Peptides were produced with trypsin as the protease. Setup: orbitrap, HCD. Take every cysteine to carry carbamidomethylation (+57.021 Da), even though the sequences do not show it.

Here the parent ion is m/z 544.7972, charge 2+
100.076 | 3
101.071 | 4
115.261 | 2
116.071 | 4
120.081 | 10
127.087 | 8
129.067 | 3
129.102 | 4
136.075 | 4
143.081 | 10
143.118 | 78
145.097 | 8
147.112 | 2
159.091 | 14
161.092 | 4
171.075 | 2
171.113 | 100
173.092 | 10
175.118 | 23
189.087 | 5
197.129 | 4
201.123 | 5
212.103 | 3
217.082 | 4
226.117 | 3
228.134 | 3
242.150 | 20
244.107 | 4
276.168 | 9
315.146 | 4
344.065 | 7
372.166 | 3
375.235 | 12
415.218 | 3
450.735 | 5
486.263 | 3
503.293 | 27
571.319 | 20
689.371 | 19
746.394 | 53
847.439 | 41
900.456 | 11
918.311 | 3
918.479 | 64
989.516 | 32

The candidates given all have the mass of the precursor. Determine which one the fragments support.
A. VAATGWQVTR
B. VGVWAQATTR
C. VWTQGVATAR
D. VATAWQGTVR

Option: A; peptide: VAATGWQVTR.

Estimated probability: 99%
Peak annotations: 101.07 Q immonium, 143.08 internal AA, 143.12 a2, 145.10 internal AT-CO, 159.09 W immonium, 171.11 b2, 173.09 internal AT, 175.12 y1, 201.12 internal VT, 228.13 internal QV, 242.15 b3, 244.11 internal GW, 276.17 y2, 315.15 internal WQ, 372.17 internal GWQ, 375.24 y3, 415.22 y7-H2O++, 450.74 y8-H2O++, 486.26 y4-NH3, 503.29 y4, 689.37 y5, 746.39 y6, 847.44 y7, 918.48 y8, 989.52 y9